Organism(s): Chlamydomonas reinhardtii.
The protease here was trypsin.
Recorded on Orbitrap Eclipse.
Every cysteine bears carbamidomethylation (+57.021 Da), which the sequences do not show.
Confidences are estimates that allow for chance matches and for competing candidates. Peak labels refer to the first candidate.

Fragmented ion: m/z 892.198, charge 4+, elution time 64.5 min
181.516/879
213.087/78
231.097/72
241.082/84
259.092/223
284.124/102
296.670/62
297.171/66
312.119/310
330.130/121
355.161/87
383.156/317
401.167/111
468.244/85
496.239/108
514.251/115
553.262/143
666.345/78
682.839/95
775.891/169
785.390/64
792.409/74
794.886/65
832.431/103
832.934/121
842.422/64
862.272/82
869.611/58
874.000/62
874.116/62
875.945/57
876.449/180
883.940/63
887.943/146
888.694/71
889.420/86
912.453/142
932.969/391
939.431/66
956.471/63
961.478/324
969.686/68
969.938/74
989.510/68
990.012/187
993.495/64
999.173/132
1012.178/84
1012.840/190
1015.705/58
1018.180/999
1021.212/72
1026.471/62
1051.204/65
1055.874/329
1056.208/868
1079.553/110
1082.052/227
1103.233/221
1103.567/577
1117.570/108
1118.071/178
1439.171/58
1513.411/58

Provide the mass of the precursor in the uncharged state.
It comes to 3564.763 Da, via (m/z − 1.00728) × 4.

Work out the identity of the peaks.
296.670 y4²⁺, 682.839 y11²⁺, 775.891 y13²⁺ +SV, 832.431 y14²⁺ +L, 875.945 y15²⁺ +S, 932.969 y16²⁺ +N, 989.510 y17²⁺ +L, 1082.052 y19²⁺ +GQ, 1117.570 y20²⁺ +A, 874.116 y23³⁺ +RTE, 912.453 y24³⁺ +D, 961.478 y25³⁺ +F, 999.173 y26³⁺ +L, 1018.180 y27³⁺ +G, 1055.874 y28³⁺ +L, 1079.553 y29³⁺ +A, 1103.233 y30³⁺ +A, 259.092 b2 +EE, 330.130 b3 +A, 401.167 b4 +A, 514.251 b5 +L, 794.886 b15²⁺, 241.082 b2-H2O, 312.119 b3-H2O, 383.156 b4-H2O, 496.239 b5-H2O, 553.262 b6-H2O, 666.345 b7-H2O, 842.422 b16-H2O²⁺, 231.097 a2, 887.943 prec-NH3⁴⁺, 832.934 y14²⁺ M+1, 1056.208 y28³⁺ M+1, 1103.567 y30³⁺ M+1, 1118.071 y20²⁺ M+1

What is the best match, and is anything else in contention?
EEAALGLFDRTEAGQLNSLSVVLGQEMDRFNR
Estimated confidence: 0.99

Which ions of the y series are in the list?
y4, y11, y13, y14, y15, y16, y17, y19, y20, y23, y24, y25, y26, y27, y28, y29 and y30.

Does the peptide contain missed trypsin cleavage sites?
The missed-cleavage count is 2, with no cut after R10 and R29.

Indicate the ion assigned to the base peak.
m/z: 1018.180 | Ion: y27³⁺ | Description: the last 27 residues (GLFDRTEAGQLNSLSVVLGQEMDRFNR), charge 3+